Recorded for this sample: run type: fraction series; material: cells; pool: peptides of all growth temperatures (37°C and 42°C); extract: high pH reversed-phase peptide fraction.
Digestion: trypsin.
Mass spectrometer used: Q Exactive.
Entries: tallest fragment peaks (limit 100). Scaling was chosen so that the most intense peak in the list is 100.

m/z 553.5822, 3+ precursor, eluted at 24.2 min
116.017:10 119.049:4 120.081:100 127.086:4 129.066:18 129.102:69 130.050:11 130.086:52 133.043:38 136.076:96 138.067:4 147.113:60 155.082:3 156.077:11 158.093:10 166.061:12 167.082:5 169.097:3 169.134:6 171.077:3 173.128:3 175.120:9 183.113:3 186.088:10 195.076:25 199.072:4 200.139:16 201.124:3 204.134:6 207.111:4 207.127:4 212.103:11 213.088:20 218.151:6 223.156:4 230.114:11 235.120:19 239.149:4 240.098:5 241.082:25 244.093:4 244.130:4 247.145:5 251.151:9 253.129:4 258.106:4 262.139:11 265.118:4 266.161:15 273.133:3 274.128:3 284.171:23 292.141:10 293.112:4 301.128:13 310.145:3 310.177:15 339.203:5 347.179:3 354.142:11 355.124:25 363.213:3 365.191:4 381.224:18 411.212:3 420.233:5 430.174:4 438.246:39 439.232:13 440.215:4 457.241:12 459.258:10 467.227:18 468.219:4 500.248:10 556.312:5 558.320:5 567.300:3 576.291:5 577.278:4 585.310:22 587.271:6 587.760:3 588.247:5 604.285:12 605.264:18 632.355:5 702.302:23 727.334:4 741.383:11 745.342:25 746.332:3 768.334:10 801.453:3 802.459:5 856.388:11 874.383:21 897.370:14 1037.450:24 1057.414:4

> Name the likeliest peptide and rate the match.
QENIHYEC(cam)FGPHK
Confidence: 99%

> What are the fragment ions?
147.113 (y1 +K) | 284.171 (y2 +H) | 381.224 (y3 +P) | 438.246 (y4 +G) | 585.310 (y5 +F) | 745.342 (y6 +C(cam)) | 874.383 (y7 +E) | 1037.450 (y8 +Y) | 587.760 (y9²⁺ +H) | 258.106 (b2 +QE) | 129.102 (y1-H2O) | 130.086 (y1-NH3) | 266.161 (y2-H2O) | 363.213 (y3-H2O) | 420.233 (y4-H2O) | 240.098 (b2-H2O) | 241.082 (b2-NH3) | 354.142 (b3-H2O) | 355.124 (b3-NH3) | 467.227 (b4-H2O) | 604.285 (b5-H2O) | 605.264 (b5-NH3) | 768.334 (b6-NH3) | 897.370 (b7-NH3) | 1057.414 (b8-NH3) | 230.114 (a2) | 127.086 (GP-CO internal) | 155.082 (GP internal) | 223.156 (IH-CO internal) | 235.120 (PH internal) | 244.093 (EN internal) | 251.151 (IH internal) | 265.118 (YE-CO internal) | 273.133 (HY-CO internal) | 292.141 (GPH internal) | 293.112 (YE internal) | 301.128 (HY internal) | 365.191 (NIH internal) | 430.174 (HYE internal) | 120.081 (Imm-F) | 133.043 (Imm-C(cam)) | 136.076 (Imm-Y)

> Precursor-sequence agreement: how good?
theoretical_mz=553.5842; error=-3.6 ppm.

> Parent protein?
Flavohemoprotein (hmp, Q7ABK6), residues 382 to 394.